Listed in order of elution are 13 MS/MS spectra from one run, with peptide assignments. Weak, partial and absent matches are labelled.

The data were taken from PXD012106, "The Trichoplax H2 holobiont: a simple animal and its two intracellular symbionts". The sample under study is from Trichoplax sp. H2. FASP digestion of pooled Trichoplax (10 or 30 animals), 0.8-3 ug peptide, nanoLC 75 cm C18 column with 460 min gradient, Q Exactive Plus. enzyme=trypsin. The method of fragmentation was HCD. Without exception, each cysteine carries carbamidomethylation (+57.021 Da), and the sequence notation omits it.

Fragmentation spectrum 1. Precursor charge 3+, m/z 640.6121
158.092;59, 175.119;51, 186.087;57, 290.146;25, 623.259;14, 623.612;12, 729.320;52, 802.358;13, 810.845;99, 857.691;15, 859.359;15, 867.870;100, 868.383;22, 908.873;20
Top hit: NANYSQHRDDVSNEDR [90%]
What each peak is:
175.119 y1+
290.146 y2+
729.320 y12++
810.845 y13++
867.870 y14++
186.087 b2+
859.359 y14-NH3++
158.092 a2+

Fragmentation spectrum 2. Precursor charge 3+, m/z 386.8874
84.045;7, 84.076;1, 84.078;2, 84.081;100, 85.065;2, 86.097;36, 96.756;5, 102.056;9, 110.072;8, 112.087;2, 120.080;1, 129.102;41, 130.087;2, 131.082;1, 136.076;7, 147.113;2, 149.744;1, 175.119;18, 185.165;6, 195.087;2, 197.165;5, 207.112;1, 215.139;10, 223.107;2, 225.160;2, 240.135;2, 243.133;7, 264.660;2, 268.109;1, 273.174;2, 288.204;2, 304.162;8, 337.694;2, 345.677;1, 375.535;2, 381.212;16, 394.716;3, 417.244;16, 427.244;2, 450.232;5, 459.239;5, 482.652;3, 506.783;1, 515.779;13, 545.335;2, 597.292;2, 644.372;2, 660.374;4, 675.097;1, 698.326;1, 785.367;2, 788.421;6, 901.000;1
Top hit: KLENEKLER [99%]
What each peak is:
175.119 y1+
304.162 y2+
417.244 y3+
545.335 y4+
273.174 y4++
337.694 y5++
788.421 y6+
394.716 y6++
459.239 y7++
515.779 y8++
264.660 y4-NH3++
450.232 y7-H2O++
506.783 y8-H2O++
225.160 b2-NH3+
597.292 b5-NH3+
381.212 parent-NH3+++
84.045 immonium E-H2O
84.081 immonium K-NH3
86.097 immonium L/I
102.056 immonium E
112.087 immonium R-NH3

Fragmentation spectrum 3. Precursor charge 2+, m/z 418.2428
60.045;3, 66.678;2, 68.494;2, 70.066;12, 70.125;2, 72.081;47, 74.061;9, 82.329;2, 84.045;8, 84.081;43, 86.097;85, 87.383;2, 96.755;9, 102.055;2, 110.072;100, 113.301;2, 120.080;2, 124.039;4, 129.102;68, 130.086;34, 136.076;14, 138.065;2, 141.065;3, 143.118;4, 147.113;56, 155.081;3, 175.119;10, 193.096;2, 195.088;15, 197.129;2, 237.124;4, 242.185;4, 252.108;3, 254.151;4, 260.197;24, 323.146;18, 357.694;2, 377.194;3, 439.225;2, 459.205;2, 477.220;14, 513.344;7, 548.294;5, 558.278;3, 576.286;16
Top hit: HGGAPGVLK [99%]
What each peak is:
147.113 y1+
260.197 y2+
513.344 y5+
195.088 b2+
252.108 b3+
323.146 b4+
477.220 b6+
576.286 b7+
129.102 y1-H2O+
130.086 y1-NH3+
242.185 y2-H2O+
459.205 b6-H2O+
558.278 b7-H2O+
548.294 a7+
155.081 int(PG)
254.151 int(PGV)
70.066 immonium P
72.081 immonium V
84.081 immonium K-NH3
86.097 immonium L/I
110.072 immonium H

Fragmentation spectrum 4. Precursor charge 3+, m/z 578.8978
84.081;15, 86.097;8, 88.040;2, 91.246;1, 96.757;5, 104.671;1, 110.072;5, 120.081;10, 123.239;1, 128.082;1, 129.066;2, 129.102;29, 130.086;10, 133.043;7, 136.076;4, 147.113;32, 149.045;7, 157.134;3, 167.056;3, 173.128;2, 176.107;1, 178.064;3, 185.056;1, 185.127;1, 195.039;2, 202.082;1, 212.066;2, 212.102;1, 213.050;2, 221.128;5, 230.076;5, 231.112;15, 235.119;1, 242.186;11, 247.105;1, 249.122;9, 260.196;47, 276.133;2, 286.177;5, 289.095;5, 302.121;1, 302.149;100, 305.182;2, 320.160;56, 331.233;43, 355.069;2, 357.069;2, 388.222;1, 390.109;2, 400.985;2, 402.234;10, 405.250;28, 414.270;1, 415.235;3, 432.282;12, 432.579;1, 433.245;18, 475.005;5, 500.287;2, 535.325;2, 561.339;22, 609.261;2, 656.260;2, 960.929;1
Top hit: DNCQCPNCFHPSAK [90%]
What each peak is:
147.113 y1+
305.182 y3+
402.234 y4+
609.261 y10++
230.076 b2+
390.109 b3+
129.102 y1-H2O+
130.086 y1-NH3+
212.066 b2-H2O+
213.050 b2-NH3+
88.040 a1+
202.082 a2+
84.081 immonium K-NH3
110.072 immonium H
120.081 immonium F
133.043 immonium C(cam)

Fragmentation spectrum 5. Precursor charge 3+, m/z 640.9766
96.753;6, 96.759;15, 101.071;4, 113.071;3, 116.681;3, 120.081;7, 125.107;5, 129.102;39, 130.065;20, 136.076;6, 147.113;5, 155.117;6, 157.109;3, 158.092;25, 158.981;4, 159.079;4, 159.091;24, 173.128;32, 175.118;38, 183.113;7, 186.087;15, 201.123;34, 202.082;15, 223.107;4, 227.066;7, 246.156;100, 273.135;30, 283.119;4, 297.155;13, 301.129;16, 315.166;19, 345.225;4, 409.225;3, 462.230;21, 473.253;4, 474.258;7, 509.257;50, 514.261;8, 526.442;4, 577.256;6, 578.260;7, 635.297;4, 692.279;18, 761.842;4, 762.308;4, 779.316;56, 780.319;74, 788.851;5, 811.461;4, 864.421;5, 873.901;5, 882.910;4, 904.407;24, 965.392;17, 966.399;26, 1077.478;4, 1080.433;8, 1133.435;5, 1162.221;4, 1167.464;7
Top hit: RLEDFQDASNRDEAVR [90%]
What each peak is:
175.118 y1+
345.225 y3+
474.258 y4+
509.257 y9++
761.842 y13++
882.910 y15++
514.261 b4+
904.407 b7+
788.851 b13++
873.901 b15++
157.109 y1-H2O+
158.092 y1-NH3+
635.297 parent-NH3+++
101.071 immonium Q
120.081 immonium F
Probably co-isolated: LSNWSDDTDAR/2 at m/z 640.28, with b2+ 201.123, y2+ 246.156, b3+ 315.166, y4+ 462.230, y5+ 577.256, y6+ 692.279, y7+ 779.316, y8+ 965.392

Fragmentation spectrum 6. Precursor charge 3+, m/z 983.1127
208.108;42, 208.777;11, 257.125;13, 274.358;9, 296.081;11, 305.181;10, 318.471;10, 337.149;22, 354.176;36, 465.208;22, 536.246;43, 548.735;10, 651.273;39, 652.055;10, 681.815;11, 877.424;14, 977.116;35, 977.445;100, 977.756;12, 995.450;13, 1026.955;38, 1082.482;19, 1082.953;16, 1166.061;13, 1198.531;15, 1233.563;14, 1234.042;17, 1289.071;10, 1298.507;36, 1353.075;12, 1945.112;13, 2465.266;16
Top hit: QPQQADVQPVVSDEKSDQTDDANM[+15.9949]SAK [60%]
What each peak is:
305.181 y3+
548.735 y10++
1298.507 y12+
1026.955 y19++
1233.563 y23++
354.176 b3+
1082.482 y20-NH3++
1289.071 y24-NH3++
1353.075 y25-NH3++
208.108 b2-H2O+
337.149 b3-NH3+
465.208 b4-NH3+
536.246 b5-NH3+
651.273 b6-NH3+
877.424 b8-H2O+
977.116 parent-H2O+++
977.445 parent-NH3+++
257.125 int(QQ)

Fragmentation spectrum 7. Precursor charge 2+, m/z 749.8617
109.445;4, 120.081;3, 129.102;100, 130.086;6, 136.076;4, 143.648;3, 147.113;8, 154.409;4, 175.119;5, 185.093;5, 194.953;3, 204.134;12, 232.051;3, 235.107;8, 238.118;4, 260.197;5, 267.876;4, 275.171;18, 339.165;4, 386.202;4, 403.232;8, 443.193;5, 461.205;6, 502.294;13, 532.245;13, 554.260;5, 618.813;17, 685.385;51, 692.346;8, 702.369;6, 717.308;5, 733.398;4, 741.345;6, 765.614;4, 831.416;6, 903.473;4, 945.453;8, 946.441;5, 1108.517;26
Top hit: DFKYNEAEVQAGK [99%]
What each peak is:
147.113 y1+
204.134 y2+
275.171 y3+
403.232 y4+
502.294 y5+
702.369 y7+
831.416 y8+
945.453 y9+
1108.517 y10+
618.813 y11++
692.346 y12++
554.260 b4+
129.102 y1-H2O+
130.086 y1-NH3+
386.202 y4-NH3+
235.107 a2+
741.345 parent-NH3++
120.081 immonium F
136.076 immonium Y

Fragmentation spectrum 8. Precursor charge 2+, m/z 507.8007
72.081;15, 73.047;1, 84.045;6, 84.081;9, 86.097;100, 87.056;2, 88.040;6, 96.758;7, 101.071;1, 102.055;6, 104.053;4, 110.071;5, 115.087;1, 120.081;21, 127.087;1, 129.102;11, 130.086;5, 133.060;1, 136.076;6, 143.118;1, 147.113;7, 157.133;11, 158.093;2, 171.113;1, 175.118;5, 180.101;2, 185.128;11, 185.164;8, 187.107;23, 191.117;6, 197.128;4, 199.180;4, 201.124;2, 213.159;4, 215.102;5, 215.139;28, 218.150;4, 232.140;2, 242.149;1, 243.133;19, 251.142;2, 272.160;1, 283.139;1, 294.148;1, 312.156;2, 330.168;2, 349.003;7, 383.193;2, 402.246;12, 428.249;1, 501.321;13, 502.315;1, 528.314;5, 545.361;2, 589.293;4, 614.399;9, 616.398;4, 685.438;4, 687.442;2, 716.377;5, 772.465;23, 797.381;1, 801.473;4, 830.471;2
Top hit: LESALVGIGR [99%]
What each peak is:
175.118 y1+
232.140 y2+
402.246 y4+
501.321 y5+
614.399 y6+
685.438 y7+
772.465 y8+
243.133 b2+
330.168 b3+
158.093 y1-NH3+
312.156 b3-H2O+
383.193 b4-H2O+
215.139 a2+
143.118 int(GI-CO)
157.133 int(AL-CO)
171.113 int(GI)
185.128 int(AL)
185.164 int(LV-CO)
213.159 int(LV)
272.160 int(SAL)
72.081 immonium V
84.045 immonium E-H2O
86.097 immonium L/I
102.055 immonium E

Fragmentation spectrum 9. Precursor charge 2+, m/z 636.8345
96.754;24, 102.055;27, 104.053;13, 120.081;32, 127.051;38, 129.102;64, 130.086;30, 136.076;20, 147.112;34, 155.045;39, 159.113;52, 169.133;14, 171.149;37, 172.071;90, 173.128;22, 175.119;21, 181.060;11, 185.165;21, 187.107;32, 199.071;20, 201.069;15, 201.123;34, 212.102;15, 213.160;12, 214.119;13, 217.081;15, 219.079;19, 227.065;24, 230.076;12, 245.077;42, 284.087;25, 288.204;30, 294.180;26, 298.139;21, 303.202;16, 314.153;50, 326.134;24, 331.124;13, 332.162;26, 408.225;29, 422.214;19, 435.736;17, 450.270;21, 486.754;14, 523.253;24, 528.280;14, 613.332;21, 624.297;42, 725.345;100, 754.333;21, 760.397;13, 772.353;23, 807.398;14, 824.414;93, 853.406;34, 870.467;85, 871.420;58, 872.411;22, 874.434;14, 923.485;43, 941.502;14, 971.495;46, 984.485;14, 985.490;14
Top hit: MSLAPVAGELER [90%]
What each peak is:
175.119 y1+
870.467 y8+
435.736 y8++
941.502 y9+
219.079 b2+
332.162 b3+
528.280 y4-H2O+
923.485 y9-H2O+
201.069 b2-H2O+
314.153 b3-H2O+
102.055 immonium E
104.053 immonium M
Probably co-isolated: GNEPNFYFGVK/2 at m/z 636.31, with y1+ 147.112, b2+ 172.071, y3+ 303.202, y4+ 450.270, y5+ 613.332, y6+ 760.397, y8+ 971.495

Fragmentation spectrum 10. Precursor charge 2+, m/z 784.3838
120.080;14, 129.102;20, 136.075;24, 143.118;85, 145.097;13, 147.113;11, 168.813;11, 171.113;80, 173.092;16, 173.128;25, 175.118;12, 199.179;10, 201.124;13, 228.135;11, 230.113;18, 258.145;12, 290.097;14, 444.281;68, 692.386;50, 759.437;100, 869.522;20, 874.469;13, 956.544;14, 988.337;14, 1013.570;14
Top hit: AVSSDSFDPFAPTVK [90%]
What each peak is:
147.113 y1+
444.281 y4+
759.437 y7+
874.469 y8+
171.113 b2+
258.145 b3+
129.102 y1-H2O+
143.118 a2+
173.128 int(TV-CO)
201.124 int(TV)
290.097 int(SSD)
120.080 immonium F

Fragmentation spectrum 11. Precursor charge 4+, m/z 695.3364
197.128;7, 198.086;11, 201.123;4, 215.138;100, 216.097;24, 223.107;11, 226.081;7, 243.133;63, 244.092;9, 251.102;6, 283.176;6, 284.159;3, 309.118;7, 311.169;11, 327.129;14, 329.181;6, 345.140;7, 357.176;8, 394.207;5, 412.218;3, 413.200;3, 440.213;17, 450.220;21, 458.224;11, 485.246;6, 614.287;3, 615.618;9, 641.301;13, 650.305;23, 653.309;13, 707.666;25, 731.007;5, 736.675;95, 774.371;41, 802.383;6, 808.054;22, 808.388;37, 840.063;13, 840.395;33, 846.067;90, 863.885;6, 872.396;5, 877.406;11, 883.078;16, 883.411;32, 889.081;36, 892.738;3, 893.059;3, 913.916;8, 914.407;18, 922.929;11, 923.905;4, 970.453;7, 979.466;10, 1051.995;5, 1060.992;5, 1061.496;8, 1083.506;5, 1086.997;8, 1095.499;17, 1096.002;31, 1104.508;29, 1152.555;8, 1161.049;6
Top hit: IENTISYITSELDERDREEFYR [99%]
What each peak is:
485.246 y3+
614.287 y4+
450.220 y6++
650.305 y9++
872.396 y13++
922.929 y14++
615.618 y14+++
979.466 y15++
653.309 y15+++
1060.992 y16++
707.666 y16+++
1104.508 y17++
736.675 y17+++
1161.049 y18++
774.371 y18+++
808.054 y19+++
846.067 y20+++
889.081 y21+++
243.133 b2+
357.176 b3+
458.224 b4+
1152.555 y8-H2O+
641.301 y9-H2O++
863.885 y13-NH3++
913.916 y14-H2O++
914.407 y14-NH3++
970.453 y15-H2O++
1051.995 y16-H2O++
1095.499 y17-H2O++
1096.002 y17-NH3++
440.213 b4-H2O+
215.138 a2+
329.181 a3+
198.086 int(NT-H2O)
201.123 int(IS)
216.097 int(NT)
223.107 int(SY-CO)
226.081 int(EN-H2O)
244.092 int(EN)
251.102 int(SY)
327.129 int(ENT-H2O)
345.140 int(ENT)
808.388 y19+++ isotope
1061.496 y16++ isotope

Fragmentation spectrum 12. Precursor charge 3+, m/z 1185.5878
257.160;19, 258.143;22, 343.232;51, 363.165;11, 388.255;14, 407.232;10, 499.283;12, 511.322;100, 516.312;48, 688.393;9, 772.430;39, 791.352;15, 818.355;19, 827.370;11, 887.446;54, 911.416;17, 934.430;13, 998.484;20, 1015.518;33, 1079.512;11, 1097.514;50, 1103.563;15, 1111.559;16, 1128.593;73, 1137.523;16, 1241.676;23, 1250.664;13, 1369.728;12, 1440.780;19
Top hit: TFEDALEKYPNSADAVSLYAQILQDQQQLQK [90%]
What each peak is:
388.255 y3+
516.312 y4+
772.430 y6+
887.446 y7+
1015.518 y8+
1128.593 y9+
1241.676 y10+
1369.728 y11+
1440.780 y12+
1097.514 b9+
791.352 b14++
257.160 y2-H2O+
258.143 y2-NH3+
499.283 y4-NH3+
998.484 y8-NH3+
1111.559 y9-NH3+
1079.512 b9-H2O+
818.355 b15-NH3++
911.416 b17-NH3++
363.165 int(YAQ)

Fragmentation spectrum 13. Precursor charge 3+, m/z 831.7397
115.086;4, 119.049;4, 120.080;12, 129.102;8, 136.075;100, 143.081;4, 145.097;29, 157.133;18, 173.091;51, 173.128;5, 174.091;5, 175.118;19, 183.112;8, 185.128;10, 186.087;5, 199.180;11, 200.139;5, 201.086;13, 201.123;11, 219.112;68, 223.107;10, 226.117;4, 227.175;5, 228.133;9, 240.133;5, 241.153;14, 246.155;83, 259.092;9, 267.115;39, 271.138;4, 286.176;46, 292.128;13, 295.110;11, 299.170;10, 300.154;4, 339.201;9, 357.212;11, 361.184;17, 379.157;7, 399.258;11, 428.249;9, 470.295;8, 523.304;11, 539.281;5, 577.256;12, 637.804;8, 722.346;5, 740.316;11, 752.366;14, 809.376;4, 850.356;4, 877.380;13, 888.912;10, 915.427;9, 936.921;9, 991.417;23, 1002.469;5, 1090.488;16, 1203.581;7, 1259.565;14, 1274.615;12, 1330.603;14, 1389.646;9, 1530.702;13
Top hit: YMGSLANILSIATQDYNDGKYR [90%]
What each peak is:
175.118 y1+
523.304 y4+
752.366 y6+
915.427 y7+
1259.565 y10+
1330.603 y11+
722.346 y12++
1530.702 y13+
295.110 b2+
267.115 a2+
286.176 int(IAT)
299.170 int(LAN)
428.249 int(NILS)
136.075 immonium Y